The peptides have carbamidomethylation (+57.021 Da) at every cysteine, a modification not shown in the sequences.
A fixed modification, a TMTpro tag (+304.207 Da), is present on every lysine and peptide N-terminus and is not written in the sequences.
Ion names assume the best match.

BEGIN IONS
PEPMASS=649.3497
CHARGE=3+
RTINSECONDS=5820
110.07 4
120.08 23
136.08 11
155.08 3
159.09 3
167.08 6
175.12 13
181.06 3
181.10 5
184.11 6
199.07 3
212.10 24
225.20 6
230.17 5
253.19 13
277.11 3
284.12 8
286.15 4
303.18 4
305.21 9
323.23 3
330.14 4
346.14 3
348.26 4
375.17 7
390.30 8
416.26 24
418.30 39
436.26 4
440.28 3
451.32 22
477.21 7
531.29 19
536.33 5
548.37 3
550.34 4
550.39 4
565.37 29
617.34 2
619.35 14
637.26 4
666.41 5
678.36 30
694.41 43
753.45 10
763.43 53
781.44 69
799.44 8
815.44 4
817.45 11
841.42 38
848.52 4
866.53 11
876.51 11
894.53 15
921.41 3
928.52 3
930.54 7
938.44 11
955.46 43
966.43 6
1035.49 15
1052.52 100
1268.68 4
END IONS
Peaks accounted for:
mz,ion
175.12,y1
303.18,y2
416.26,y3
531.29,y4
678.36,y5
841.42,y6
955.46,y7
1052.52,y8
418.30,b1
565.37,b2
694.41,b3
781.44,b4
894.53,b5
1268.68,b8
286.15,y2-NH3
938.44,y7-NH3
1035.49,y8-NH3
763.43,b4-H2O
876.51,b5-H2O
390.30,a1
666.41,a3
753.45,a4
866.53,a5
184.11,internal-PN-CO
212.10,internal-PN
375.17,internal-PNY
637.26,internal-PNYFD
120.08,F immonium
136.08,Y immonium
305.21,intact tag
Proposed peptide: LFESLPNYFDLQR (99%)
Chemical formula: C85[13C]7H137N19[15N]2O25
Precursor mass error: +0.1 ppm
Cleavages seen: 12 of 12

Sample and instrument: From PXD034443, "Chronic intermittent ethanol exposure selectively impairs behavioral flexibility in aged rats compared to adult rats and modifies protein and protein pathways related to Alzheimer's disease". Source organism: Rattus norvegicus. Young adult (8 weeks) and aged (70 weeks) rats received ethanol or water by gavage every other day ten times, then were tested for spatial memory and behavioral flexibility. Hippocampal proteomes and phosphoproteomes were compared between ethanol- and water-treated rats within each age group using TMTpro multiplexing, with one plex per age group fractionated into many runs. Experimental condition: material: hippocampus; time: aged (70 weeks old at start); tmt mix: ethanol gavage and water gavage rats; fraction: 14. Digestion enzyme: trypsin. Mass spectrometer used: Q Exactive HF.